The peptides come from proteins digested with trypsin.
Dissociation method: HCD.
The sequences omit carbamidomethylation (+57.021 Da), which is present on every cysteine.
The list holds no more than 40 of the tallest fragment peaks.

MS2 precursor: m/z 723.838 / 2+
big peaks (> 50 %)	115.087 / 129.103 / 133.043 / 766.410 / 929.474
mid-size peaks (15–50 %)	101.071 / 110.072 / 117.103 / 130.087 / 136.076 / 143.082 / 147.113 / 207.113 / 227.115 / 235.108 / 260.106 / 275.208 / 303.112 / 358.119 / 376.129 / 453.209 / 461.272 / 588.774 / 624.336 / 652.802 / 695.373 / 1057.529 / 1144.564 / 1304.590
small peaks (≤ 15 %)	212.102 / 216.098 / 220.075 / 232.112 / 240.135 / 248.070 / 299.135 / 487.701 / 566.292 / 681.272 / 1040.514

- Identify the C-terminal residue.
  It is lysine (K).

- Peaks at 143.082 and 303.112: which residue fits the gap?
  The interval measures 160.030 and matches cysteine (C) with carbamidomethylation, residue mass 160.031.

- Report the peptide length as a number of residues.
  12 residues in total.

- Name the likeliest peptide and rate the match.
  (+43.01)-VCSQYAAYGEKK [secure, 99%]

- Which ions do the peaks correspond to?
  147.113 y1; 275.208 y2; 461.272 y4; 624.336 y5; 695.373 y6; 766.410 y7; 929.474 y8; 1057.529 y9; 1144.564 y10; 1304.590 y11; 652.802 y11^2; 143.082 b1; 303.112 b2; 681.272 b5; 129.103 y1-H2O; 130.087 y1-NH3; 1040.514 y9-NH3; 115.087 a1; 207.113 internal YA-CO; 216.098 internal SQ; 220.075 internal CS-CO; 235.108 internal YA; 248.070 internal CS; 358.119 internal CSQ-H2O; 376.129 internal CSQ; 101.071 immonium Q; 133.043 immonium C(cam); 136.076 immonium Y

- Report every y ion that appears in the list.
  y1, y2, y4, y5, y6, y7, y8, y9, y10 and y11.

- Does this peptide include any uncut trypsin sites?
  No cut occurred after K11, so the count is 1.

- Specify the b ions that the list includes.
  b1, b2 and b5.

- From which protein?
  Vitamin D-binding protein (GC, P02774), residues 219 to 230.